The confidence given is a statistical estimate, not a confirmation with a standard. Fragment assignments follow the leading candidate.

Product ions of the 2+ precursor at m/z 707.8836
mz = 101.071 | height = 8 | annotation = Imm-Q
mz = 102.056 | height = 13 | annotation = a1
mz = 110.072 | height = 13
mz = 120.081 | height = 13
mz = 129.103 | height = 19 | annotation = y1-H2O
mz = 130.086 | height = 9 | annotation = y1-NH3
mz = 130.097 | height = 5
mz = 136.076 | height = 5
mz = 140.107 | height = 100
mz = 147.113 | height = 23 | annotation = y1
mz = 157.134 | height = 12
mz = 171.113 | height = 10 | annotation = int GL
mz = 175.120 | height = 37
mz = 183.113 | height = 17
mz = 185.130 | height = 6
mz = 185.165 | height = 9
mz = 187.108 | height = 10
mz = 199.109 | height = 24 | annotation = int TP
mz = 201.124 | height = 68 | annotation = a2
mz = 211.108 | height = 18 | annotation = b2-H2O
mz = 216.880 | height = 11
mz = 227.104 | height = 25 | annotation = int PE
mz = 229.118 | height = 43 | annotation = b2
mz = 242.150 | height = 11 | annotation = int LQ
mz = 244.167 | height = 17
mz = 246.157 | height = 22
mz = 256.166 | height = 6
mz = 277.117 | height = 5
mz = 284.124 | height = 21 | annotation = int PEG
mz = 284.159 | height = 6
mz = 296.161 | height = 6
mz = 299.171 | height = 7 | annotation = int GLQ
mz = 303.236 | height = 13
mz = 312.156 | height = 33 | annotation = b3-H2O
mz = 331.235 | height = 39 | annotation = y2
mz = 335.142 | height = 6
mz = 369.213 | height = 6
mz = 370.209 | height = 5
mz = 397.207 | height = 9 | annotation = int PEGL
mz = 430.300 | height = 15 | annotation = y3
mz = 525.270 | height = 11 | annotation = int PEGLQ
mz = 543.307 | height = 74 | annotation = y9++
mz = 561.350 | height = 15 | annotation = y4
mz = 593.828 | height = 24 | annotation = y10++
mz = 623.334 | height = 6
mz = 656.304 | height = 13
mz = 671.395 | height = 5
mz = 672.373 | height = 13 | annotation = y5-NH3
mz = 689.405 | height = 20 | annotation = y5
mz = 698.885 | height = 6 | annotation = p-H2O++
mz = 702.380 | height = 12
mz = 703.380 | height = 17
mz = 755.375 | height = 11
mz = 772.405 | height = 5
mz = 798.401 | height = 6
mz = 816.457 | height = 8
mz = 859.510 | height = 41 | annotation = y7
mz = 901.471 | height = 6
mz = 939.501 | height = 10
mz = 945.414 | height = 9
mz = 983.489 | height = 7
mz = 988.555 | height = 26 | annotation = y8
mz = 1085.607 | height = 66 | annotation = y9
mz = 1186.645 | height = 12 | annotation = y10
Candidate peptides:
#1 EVTPEGLQMVK(+56.03)K (highly likely, 90%)
PTMs: propionylation on K11
Monoisotopic mass: 1413.7538 Da
Matched intensity: 61%
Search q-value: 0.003
Protein match: Bifunctional phosphoribosylaminoimidazole carboxylase/phosphoribosylaminoimidazole succinocarboxamide synthetase (PAICS, P22234)
Position in protein: 236-247
Organism: Homo sapiens
Residues the ladder does not order: E1-V2, G6-L7

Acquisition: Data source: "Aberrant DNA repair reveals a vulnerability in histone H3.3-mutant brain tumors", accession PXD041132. This sample is of Homo sapiens origin. Sample details: strain: U2OS; material: cells (histone gel bands from total extract). Proteins were proteolysed with trypsin. The measurements used Q Exactive HF as the mass spectrometer and HCD for fragmentation.